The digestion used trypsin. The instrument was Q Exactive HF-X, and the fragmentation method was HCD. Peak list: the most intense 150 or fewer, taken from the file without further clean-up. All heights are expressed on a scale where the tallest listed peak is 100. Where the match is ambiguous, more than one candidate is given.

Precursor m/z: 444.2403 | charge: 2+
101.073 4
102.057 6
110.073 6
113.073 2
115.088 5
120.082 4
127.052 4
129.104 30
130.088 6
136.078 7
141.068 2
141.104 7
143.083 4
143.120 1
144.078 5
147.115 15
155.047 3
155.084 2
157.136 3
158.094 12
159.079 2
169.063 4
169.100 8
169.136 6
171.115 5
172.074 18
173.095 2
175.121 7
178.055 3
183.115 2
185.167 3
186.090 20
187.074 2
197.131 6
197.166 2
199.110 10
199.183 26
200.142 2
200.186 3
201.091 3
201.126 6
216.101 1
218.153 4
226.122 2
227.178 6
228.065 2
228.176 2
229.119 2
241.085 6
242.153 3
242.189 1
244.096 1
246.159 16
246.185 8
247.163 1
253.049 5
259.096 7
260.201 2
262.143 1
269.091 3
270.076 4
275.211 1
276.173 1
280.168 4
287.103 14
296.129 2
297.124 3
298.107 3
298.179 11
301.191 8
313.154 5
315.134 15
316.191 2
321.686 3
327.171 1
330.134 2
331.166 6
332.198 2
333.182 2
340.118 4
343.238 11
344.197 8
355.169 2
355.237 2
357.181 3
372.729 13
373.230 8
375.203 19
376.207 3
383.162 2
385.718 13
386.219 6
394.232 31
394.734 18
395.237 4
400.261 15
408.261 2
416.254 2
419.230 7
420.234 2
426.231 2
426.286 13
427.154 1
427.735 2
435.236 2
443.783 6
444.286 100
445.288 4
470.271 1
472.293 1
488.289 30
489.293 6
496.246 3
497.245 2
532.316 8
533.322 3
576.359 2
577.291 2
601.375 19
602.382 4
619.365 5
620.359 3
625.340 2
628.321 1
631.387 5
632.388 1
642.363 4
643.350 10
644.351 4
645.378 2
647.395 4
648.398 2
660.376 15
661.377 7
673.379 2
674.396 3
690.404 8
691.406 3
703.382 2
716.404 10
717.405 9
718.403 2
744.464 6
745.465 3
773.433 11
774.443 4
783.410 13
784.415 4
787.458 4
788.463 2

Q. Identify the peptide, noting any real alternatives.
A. {"NGDILEAR": "confident"}

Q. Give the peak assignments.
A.
102.057 immonium E
144.078 a2
155.047 b2-NH3
158.094 y1-NH3
172.074 b2
175.121 y1
246.159 y2
247.163 y2 isotope
269.091 b3-H2O
270.076 b3-NH3
287.103 b3
301.191 y5++
375.203 y3
376.207 y3 isotope
383.162 b4-NH3
435.236 precursor-H2O++
488.289 y4
489.293 y4 isotope
496.246 b5-NH3
497.245 b5-NH3 isotope
601.375 y5
602.382 y5 isotope
716.404 y6
717.405 y6 isotope
718.403 y6 2nd isotope
Another precursor seems to contribute: IIQLSNAK/2 at m/z 443.78, with y1 147.115, y2 218.153, b2 227.178, y3 332.198, b3 355.237, y4 419.230, y5 532.316, y6 660.376